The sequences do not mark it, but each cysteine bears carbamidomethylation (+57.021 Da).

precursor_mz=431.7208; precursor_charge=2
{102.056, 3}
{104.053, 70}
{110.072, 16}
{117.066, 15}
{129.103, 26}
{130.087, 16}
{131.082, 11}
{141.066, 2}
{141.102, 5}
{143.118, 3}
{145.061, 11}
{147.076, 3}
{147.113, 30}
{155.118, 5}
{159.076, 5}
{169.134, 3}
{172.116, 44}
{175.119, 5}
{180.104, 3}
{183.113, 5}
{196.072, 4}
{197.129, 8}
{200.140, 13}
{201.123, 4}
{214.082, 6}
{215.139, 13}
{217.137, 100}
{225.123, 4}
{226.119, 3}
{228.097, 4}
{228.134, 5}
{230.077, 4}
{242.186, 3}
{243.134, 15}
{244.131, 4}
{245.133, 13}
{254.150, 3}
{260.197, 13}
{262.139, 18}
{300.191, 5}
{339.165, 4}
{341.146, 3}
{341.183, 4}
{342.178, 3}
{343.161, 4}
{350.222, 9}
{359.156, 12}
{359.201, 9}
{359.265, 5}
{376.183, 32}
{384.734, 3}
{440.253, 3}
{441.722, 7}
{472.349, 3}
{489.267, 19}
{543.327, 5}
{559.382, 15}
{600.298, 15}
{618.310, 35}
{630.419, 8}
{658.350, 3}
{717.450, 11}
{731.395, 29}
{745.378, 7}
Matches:
#1 MLEIGGDK, 70%
#2 MLEINDK, 20%
Another sequence also explains some of the peaks.
Annotation (first sequence): 147.11 is y1, 262.14 is y2, 376.18 is y4, 489.27 is y5, 618.31 is y6, 731.40 is y7, 245.13 is b2, 129.10 is y1-H2O, 130.09 is y1-NH3, 244.13 is y2-H2O, 359.16 is y4-NH3, 600.30 is y6-H2O, 217.14 is a2, 215.14 is internal-LE-CO, 225.12 is internal-LE-H2O, 228.13 is internal-IGG, 230.08 is internal-GGD, 243.13 is internal-LE, 343.16 is internal-IGGD, 102.06 is Imm-E, 104.05 is Imm-M

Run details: The digestion used trypsin. Recorded with HCD fragmentation (instrument: Q Exactive HF).